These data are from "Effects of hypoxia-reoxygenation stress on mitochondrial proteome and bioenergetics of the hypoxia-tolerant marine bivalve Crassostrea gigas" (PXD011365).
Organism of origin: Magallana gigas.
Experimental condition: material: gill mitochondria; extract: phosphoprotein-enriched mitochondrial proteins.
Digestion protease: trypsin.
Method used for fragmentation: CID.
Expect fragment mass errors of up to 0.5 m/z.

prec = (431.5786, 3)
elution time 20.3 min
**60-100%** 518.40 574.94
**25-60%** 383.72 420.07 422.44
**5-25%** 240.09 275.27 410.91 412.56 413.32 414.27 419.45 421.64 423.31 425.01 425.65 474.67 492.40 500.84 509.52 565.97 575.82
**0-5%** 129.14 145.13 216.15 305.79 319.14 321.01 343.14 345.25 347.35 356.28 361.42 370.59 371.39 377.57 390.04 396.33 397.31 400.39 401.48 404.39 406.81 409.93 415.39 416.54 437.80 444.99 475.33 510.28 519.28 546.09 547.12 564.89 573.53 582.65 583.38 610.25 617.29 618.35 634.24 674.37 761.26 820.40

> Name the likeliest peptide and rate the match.
GSLSKPLGYDKK
How sure: firm, 99%
Alternative assignments: none in contention

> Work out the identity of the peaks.
y_10++ 574.94, y_9++ 518.40, y_10+++ 383.72, b_10-H2O++ 500.84, precursor-H2O+++ 425.65, y_9-H2O++ or b_10++ 509.52, y_2 275.27, y_11+++ 412.56, b_3-H2O 240.09, y_7++ 410.91, y_5 610.25, b_2 145.13, b_4 345.25, y_7 820.40

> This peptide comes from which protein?
28S ribosomal protein S22, mitochondrial (A0A8W8MUT8), residues 301 to 312 (not unique: other genes encoding it, 2).

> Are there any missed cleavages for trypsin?
1 skipped, after K11.

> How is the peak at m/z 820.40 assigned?
mz=820.40; ion=y_7; description=the last 7 residues (PLGYDKK), charge 1+